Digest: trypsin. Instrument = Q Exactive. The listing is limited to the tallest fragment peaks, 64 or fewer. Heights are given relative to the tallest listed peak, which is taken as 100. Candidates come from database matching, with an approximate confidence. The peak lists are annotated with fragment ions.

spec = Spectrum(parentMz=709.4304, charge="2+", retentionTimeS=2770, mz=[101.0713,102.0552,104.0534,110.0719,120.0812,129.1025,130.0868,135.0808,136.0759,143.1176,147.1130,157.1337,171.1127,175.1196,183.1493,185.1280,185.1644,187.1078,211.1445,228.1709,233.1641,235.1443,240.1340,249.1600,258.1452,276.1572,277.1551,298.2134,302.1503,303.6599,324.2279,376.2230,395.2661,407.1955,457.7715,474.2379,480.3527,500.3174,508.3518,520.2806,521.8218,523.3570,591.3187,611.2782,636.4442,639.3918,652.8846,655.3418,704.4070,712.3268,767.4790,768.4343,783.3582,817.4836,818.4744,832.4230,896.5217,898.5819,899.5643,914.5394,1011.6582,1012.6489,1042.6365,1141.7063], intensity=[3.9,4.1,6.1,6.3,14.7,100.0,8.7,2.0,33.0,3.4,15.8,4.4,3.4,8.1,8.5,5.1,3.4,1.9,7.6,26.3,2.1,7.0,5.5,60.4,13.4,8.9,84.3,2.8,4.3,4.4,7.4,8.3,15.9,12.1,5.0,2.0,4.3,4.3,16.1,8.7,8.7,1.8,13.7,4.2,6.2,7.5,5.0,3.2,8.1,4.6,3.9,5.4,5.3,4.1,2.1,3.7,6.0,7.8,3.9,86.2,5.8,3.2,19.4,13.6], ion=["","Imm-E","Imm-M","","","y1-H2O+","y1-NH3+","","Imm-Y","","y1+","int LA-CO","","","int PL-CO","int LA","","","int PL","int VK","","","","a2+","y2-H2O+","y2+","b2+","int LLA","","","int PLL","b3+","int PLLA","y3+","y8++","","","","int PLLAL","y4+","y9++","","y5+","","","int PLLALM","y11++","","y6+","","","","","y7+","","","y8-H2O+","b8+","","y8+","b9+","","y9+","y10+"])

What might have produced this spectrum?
{"IYVKPLLALMEK": "99%"}

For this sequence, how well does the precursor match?
The error is +3.4 ppm relative to the theoretical m/z of 709.4280.

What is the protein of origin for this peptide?
Phosphoribosylformylglycinamidine cyclo-ligase (purM, A0A102LFF6, Burkholderia ubonensis), residues 233 to 244.

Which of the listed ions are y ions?
y1, y2, y3, y4, y5, y6, y7, y8, y9, y10 and y11.